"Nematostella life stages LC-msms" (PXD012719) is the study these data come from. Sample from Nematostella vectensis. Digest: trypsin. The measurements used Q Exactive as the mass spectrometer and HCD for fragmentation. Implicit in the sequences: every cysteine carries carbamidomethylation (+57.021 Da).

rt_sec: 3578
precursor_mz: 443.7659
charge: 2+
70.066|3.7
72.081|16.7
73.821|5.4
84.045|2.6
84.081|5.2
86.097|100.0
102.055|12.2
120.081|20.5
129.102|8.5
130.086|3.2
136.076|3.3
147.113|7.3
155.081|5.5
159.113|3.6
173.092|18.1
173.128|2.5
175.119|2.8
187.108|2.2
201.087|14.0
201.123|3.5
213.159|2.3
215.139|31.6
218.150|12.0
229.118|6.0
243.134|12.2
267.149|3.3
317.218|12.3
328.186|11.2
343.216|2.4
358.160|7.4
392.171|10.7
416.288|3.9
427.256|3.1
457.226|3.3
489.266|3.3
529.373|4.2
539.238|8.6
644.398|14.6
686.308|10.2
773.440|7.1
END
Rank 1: LEDLVVAK (0.99)
Formula: C40H71N9O13
Precursor error: +0.1 ppm
Intensity explained: 71%
Bonds covered: 7 of 7
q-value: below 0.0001
Protein match: Inosine-5'-monophosphate dehydrogenase (NEMVEDRAFT_v1g177384, A7RG06)
Position in protein: 182-189
Residues the ladder does not order: none
Annotated peaks: immonium V (72.081); immonium E-H2O (84.045); immonium K-NH3 (84.081); immonium L/I (86.097); immonium E (102.055); y1-H2O (129.102); y1-NH3 (130.086); y1 (147.113); y2-NH3 (201.123); LV internal (213.159); a2 (215.139); y2 (218.150); DL internal (229.118); b2 (243.134); y3 (317.218); DLV internal (328.186); b3 (358.160); y4 (416.288); DLVV internal (427.256); EDLV internal (457.226); y5 (529.373); y6 (644.398); y7 (773.440)